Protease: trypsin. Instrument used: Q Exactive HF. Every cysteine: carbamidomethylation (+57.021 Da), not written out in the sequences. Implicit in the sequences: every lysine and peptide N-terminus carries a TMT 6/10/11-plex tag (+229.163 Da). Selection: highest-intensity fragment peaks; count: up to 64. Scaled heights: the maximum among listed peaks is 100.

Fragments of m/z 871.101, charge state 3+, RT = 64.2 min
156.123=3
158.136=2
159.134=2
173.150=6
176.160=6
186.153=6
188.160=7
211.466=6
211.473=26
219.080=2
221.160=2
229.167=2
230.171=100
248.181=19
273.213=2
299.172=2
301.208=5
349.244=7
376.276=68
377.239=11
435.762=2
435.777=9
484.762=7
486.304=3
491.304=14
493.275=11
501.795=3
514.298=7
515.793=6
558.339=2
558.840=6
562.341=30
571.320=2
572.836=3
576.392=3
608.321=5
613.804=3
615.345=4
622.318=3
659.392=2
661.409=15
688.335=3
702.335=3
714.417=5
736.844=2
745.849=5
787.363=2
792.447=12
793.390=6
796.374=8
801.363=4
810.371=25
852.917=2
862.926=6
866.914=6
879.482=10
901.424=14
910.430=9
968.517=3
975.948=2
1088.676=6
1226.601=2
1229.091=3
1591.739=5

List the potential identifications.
{"FHTVRDEECSELSMVADK": "99%"}

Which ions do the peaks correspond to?
y1 376.276, y2 491.304, y3 562.341, y4 661.409, y5 792.447, y6 879.482, b1 377.239, b2 514.298, b3 615.345, b4 714.417, b5²⁺ 435.762, b6²⁺ 493.275, b8²⁺ 622.318, b9²⁺ 702.335, b10²⁺ 745.849, b11²⁺ 810.371, b12²⁺ 866.914, b13²⁺ 910.430, b14²⁺ 975.948, b3-H2O²⁺ 299.172, b6-NH3 968.517, b6-NH3²⁺ 484.762, b8-NH3 1226.601, b8-NH3²⁺ 613.804, b10-H2O²⁺ 736.844, b11-H2O²⁺ 801.363, b13-H2O²⁺ 901.424, a1 349.244, a2 486.304, internal SM 219.080, tag ion 230.171

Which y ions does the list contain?
y1, y2, y3, y4, y5 and y6.

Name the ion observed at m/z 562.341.
Peak m/z 562.341 -> y3: the last 3 residues (ADK), charge 1+.